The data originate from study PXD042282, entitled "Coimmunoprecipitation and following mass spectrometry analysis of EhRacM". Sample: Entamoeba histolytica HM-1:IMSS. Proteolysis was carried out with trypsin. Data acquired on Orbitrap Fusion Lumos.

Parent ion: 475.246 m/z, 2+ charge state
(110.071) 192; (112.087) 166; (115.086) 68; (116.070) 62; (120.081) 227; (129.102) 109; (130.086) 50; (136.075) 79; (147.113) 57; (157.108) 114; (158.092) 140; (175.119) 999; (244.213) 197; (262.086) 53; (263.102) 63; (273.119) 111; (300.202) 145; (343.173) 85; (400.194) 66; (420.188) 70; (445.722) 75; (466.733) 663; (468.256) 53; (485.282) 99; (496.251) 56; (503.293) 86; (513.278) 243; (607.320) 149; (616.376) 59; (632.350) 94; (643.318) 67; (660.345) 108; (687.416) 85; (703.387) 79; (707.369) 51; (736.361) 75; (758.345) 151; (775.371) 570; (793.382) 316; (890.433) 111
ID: RGEGIFDR, 0.99
Modified residues: none; Elemental formula: C40H64N14O13; Calculated mass: 948.4777 Da; Bonds covered: 7 of 7; Neutral mass: 948.477 Da
Identified fragments:
175.119 → y1
607.320 → y5
736.361 → y6
793.382 → y7
343.173 → b3
400.194 → b4
513.278 → b5
660.345 → b6
775.371 → b7
157.108 → y1-18
158.092 → y1-17
273.119 → y2-17
420.188 → y3-17
496.251 → b5-17
643.318 → b6-17
758.345 → b7-17
485.282 → a5
632.350 → a6
466.733 → prec-17^2+
263.102 → int. FD
112.087 → imm R-17
120.081 → imm F